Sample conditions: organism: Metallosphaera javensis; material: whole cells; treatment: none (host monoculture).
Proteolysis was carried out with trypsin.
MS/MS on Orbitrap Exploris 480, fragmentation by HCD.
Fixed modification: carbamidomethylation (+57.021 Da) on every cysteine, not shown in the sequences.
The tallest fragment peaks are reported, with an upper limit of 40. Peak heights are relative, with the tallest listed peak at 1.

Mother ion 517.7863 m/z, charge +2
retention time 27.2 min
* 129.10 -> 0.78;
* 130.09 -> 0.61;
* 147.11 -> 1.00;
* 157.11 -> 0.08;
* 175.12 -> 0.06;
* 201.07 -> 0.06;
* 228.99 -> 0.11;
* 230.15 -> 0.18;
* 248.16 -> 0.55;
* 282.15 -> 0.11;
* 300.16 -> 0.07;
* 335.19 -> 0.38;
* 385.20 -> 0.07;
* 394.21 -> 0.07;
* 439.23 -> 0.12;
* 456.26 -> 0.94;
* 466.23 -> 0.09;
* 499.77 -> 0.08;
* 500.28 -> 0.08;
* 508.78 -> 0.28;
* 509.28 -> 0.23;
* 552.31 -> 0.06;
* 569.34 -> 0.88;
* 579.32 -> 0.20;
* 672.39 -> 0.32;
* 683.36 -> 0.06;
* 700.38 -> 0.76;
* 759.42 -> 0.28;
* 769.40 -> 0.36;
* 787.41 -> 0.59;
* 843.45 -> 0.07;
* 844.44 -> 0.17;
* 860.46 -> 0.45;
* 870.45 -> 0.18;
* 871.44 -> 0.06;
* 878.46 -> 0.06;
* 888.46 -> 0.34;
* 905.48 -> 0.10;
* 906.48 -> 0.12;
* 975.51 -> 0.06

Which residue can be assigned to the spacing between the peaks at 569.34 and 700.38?
A difference of 131.04 is observed; it matches methionine (M), residue mass 131.04.

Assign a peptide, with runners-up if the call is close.
RIADLMSTK
How sure: 0.99
Could also be: none in contention

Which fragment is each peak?
147.11 y1 | 248.16 y2 | 335.19 y3 | 466.23 y4 | 579.32 y5 | 878.46 y8 | 456.26 b4 | 569.34 b5 | 700.38 b6 | 787.41 b7 | 394.21 b7 2+ | 888.46 b8 | 129.10 y1-H2O | 130.09 y1-NH3 | 230.15 y2-H2O | 439.23 b4-NH3 | 552.31 b5-NH3 | 683.36 b6-NH3 | 769.40 b7-H2O | 385.20 b7-H2O 2+ | 870.45 b8-H2O | 672.39 a6 | 759.42 a7 | 860.46 a8 | 508.78 precursor-H2O 2+ | 509.28 precursor-NH3 2+ | 300.16 int. IAD

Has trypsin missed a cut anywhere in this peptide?
The number of missed sites is 1: after R1.